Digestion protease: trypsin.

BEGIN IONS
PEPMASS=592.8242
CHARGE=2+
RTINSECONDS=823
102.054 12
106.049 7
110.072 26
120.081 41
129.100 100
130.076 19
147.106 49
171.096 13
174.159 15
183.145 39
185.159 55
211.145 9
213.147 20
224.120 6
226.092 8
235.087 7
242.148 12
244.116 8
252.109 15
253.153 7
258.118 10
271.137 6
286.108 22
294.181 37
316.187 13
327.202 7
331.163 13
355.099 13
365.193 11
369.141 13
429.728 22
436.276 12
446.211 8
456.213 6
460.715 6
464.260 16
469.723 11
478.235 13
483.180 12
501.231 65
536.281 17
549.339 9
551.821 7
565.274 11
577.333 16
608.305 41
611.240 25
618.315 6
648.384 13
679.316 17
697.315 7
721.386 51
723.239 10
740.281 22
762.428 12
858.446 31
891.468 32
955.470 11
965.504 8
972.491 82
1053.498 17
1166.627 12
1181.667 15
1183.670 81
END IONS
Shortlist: {"LVNHLANEFK": 0.99}
PTMs: none
Formula: C54H85N15O15
Theoretical neutral mass: 1183.6350 Da
Share of listed intensity explained: 35%
Bonds covered: 8 of 9
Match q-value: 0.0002
Precursor neutral mass: 1183.634 Da
Stretches of unproven order: F9-K10
Peak annotations: 294.181 -> y2, 608.305 -> y5, 721.386 -> y6, 858.446 -> y7, 429.728 -> y7(2+), 972.491 -> y8, 536.281 -> y9(2+), 327.202 -> b3, 464.260 -> b4, 648.384 -> b6, 762.428 -> b7, 891.468 -> b8, 955.470 -> y8-NH3, 478.235 -> y8-NH3(2+), 365.193 -> internal NHL, 102.054 -> imm E, 110.072 -> imm H, 120.081 -> imm F